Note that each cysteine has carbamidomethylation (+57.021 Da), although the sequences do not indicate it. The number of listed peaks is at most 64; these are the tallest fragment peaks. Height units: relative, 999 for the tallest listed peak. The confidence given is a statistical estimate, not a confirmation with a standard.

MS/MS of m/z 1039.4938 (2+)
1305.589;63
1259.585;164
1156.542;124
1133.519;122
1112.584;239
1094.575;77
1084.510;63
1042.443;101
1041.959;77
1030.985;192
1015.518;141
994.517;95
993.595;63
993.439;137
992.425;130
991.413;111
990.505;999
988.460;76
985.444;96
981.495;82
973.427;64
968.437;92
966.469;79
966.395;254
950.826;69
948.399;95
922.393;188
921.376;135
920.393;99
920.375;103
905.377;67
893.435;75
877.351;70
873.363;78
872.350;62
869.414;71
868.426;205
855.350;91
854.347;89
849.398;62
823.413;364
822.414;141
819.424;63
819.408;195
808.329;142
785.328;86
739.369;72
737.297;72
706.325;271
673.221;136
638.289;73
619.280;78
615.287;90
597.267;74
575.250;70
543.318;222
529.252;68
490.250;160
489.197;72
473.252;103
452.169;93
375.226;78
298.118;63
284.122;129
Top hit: RQS(ph)ENISAPPVLSEDIDK
How sure: 0.95
Alternatives: -
PTMs: phosphorylation on S3
Calculated mass: 2076.9729 Da
Precursor error: +0.1 ppm
Explained intensity: 42%
Bond coverage: 8 of 17
Observed mass: 2076.973 Da
Marked peaks:
- y3+, 375.226
- y4+, 490.250
- y6+, 706.325
- y7+, 819.408
- y9+, 1015.518
- y10+, 1112.584
- b3+, 452.169
- b6+, 808.329
- b8+, 966.395
- b11+, 1259.585
- y10-H2O+, 1094.575
- b5-H3PO4+, 597.267
- b7-H2O+, 877.351
- b8-H3PO4+, 868.426
- b8-H2O+, 948.399
- parent-H3PO4++, 990.505
- parent-NH3++, 1030.985

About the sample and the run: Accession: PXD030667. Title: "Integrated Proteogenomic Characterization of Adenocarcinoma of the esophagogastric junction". Organism: Homo sapiens. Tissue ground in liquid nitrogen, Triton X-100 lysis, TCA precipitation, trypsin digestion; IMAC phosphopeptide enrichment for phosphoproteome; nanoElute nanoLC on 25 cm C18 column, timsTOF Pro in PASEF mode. The sample was digested using trypsin.